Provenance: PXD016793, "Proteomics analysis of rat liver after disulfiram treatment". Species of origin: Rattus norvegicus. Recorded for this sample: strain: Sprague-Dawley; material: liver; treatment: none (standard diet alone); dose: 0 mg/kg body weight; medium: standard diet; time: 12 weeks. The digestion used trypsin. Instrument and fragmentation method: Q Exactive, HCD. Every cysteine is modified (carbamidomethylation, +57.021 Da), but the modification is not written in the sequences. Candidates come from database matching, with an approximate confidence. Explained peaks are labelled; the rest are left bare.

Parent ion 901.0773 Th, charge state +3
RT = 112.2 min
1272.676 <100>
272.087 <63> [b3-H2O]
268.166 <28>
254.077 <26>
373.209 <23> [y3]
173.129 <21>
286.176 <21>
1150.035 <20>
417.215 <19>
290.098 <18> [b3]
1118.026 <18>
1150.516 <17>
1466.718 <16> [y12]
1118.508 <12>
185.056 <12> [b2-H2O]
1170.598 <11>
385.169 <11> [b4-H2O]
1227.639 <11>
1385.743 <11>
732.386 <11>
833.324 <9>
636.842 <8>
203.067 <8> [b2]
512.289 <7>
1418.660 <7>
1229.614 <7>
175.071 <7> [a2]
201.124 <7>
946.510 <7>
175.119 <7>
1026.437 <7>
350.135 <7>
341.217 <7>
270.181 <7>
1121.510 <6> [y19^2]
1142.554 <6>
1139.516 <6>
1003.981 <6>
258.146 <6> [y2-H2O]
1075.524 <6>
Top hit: DSSLGGDYM(ox)GVHPMGLFWSM(ox)KPEK - low; or DSSLGGDYM(ox)GVHPM(ox)GLFWSMKPEK - very low
The site of the modification is ambiguous.
Taxon: Rattus norvegicus